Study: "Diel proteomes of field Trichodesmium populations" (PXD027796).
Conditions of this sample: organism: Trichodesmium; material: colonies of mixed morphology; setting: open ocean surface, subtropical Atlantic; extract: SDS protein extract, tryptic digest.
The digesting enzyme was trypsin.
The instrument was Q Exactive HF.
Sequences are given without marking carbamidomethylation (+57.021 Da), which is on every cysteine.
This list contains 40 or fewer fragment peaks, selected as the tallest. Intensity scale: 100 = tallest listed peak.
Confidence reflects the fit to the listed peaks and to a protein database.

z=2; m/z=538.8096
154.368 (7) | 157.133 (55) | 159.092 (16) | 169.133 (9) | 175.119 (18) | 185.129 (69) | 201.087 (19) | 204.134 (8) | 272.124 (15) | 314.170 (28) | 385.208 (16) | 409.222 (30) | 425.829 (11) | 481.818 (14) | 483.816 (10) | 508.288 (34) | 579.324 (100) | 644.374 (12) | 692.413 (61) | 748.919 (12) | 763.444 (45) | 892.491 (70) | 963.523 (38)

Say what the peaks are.
y1 +R 175.119, y3 +YA 409.222, y4 +V 508.288, y5 +A 579.324, y6 +I 692.413, y7 +A 763.444, y8 +E 892.491, y9 +A 963.523, b2 +LA 185.129, b3 +E 314.170, b4 +A 385.208, a2 157.133, internal AE 201.087, internal AEA 272.124

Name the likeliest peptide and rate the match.
  LAEAIAVYAR (confidence 0.99)

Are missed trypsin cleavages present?
No.

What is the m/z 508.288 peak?
The ion y4 gives the peak at m/z 508.288; it corresponds to the last 4 residues (VYAR), charge 1+.

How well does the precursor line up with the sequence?
Computed m/z 538.8086, giving +1.9 ppm error.

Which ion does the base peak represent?
The signal at m/z 579.324 is annotated y5: the last 5 residues (AVYAR), charge 1+.